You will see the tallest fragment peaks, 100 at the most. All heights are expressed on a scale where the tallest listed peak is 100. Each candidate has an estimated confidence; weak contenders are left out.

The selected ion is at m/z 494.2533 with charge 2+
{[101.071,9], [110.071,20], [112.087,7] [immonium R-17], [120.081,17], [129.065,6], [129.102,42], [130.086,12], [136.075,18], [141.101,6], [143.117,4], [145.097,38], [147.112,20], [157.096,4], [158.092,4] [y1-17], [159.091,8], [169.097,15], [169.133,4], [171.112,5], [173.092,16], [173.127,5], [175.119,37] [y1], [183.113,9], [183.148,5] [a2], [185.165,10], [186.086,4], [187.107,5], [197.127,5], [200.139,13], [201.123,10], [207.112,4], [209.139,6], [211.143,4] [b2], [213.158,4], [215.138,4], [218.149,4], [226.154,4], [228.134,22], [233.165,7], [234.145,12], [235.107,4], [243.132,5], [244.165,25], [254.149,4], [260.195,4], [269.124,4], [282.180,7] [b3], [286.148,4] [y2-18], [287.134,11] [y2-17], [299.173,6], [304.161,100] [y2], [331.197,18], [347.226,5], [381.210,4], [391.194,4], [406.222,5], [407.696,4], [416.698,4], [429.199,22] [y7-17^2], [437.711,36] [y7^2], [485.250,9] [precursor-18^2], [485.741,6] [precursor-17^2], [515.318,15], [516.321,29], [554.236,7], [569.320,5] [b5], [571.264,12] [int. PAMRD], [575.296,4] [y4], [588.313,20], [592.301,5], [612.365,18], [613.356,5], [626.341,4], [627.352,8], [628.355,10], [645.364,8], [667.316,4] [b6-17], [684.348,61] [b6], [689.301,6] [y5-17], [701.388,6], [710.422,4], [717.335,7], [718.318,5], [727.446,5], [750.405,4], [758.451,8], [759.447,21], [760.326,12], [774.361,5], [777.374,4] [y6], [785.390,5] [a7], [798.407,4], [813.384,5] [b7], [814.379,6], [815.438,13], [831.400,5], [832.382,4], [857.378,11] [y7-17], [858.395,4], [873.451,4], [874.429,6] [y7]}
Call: IPAMRDER 0.99
PTMs: none; Elemental formula: C40H70N14O13S; Calculated mass: 986.4967 Da; Error: -4.8 ppm; Share of listed intensity explained: 34%; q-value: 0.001; Observed mass: 986.492 Da; Specificity: one end was not made by the enzyme; Residues whose order the peaks leave open: none

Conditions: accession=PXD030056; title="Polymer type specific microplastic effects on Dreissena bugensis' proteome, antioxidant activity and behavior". The biological material was derived from Dreissena rostriformis bugensis. Experimental condition: material: digestive gland. enzyme=trypsin. Measurements were performed with Q Exactive HF-X as the instrument.